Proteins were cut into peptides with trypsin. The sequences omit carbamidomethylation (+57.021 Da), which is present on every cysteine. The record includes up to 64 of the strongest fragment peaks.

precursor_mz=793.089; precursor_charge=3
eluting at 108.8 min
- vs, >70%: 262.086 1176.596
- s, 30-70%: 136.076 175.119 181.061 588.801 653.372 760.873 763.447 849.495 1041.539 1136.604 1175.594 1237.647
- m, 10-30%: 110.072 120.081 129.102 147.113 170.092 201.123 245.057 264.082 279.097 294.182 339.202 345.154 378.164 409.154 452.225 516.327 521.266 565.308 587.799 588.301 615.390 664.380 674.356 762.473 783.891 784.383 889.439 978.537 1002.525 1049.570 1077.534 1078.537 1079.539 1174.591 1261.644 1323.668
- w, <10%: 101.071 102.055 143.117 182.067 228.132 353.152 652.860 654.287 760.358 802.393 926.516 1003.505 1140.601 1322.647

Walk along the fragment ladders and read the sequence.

The neutral mass calculated from the precursor m/z 793.089 and charge 3+ is 2376.245 Da.

Take water plus a proton (19.018) as the start and read the y series from the C-terminus:
y1 175.119: +156.101 = R
y 516.327: +341.208 = a stretch that the mass alone does not identify
y 615.390: +99.063 = V
y 762.473: +147.083 = F
y 849.495: +87.022 = S
y 978.537: +129.042 = E
y 1049.570: +71.033 = A
y 1136.604: +87.034 = S
y 1237.647: +101.043 = T
End of the y ladder to MH+: 1139.61 = a stretch that the mass alone does not identify

Take a proton (1.007) as the start and read the b series from the N-terminus:
b 353.152: +352.145 = a stretch that the mass alone does not identify
b 452.225: +99.073 = V
b 565.308: +113.083 = L/I
b 664.380: +99.072 = V
b 763.447: +99.067 = V
b 926.516: +163.069 = Y
b 1041.539: +115.023 = D
b 1140.601: +99.062 = V

Sequence with mass gaps: [352.145 Da]VLVVYDVTSAESFV[341.208 Da]R. Read L as L or I.

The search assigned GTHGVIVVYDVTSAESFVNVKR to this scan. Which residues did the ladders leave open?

GTHG weighs 352.150, for the gap of 352.145.
NVK weighs 341.206, for the gap of 341.208.
Its calculated mass is 2376.244 Da, and the precursor gives 2376.245.

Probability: 99%
Annotation: 136.076 imm. Y, 1136.604 y_10, 175.119 y_1, 1237.647 y_11, 849.495 y_7, 763.447 b_8, 1041.539 b_10, 978.537 y_8, 120.081 imm. F, 110.072 imm. H, 664.380 b_7, 1049.570 y_9, 452.225 b_5, 565.308 b_6, 762.473 y_6, 378.164 internal-VYD, 521.266 b_10++, 516.327 y_4, 615.390 y_5, 102.055 imm. E, 1140.601 b_11, 926.516 b_9, 353.152 b_4
Probably co-isolated: NM(+15.99)FPPNLVEACFK [z=2] - 147.113 y_1, 262.086 b_2, 294.182 y_2, 409.154 b_3, 654.287 y_5, 1077.534 y_9, 1174.591 y_10